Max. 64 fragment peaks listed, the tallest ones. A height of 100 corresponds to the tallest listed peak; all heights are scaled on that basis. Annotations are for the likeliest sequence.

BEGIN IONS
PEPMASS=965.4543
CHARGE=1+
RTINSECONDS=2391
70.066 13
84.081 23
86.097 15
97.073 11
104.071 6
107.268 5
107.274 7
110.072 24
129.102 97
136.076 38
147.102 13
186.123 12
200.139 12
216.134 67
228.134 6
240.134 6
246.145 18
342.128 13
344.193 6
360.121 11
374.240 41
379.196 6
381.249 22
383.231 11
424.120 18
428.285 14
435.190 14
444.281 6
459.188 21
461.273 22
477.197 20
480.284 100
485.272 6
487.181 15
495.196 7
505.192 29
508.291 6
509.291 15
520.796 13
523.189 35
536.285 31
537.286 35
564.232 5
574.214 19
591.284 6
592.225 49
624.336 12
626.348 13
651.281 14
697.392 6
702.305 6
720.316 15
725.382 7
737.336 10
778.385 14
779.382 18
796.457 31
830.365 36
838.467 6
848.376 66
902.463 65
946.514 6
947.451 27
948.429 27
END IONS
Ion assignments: 246.145 [y2 +QV]; 374.240 [y3 +K]; 461.273 [y4 +S]; 624.336 [y5 +Y]; 725.382 [y6 +T]; 342.128 [b3 +[Gln->pyro-Glu]-QET]; 505.192 [b4 +Y]; 592.225 [b5 +S]; 720.316 [b6 +K]; 848.376 [b7 +Q]; 228.134 [y2-H2O]; 487.181 [b4-H2O]; 574.214 [b5-H2O]; 702.305 [b6-H2O]; 830.365 [b7-H2O]; 477.197 [a4]; 564.232 [a5]; 947.451 [prec-H2O]; 948.429 [prec-NH3]; 344.193 [SKQ internal]; 379.196 [YSK internal]; 84.081 [imm K-NH3]; 136.076 [imm Y]
Assignment: [Gln->pyro-Glu]-QETYSKQV
How sure: 0.99
Theoretical neutral mass: 964.4502 Da
Mass error: -3.3 ppm
Share of listed intensity explained: 38%
Organism: Homo sapiens
Precursor neutral mass: 964.447 Da

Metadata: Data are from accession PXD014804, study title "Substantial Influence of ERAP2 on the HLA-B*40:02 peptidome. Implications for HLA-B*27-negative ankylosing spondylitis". The material is from Homo sapiens. Which protease was used? None; the peptides were measured undigested. Instrument used: Q Exactive. Fragmentation used: HCD.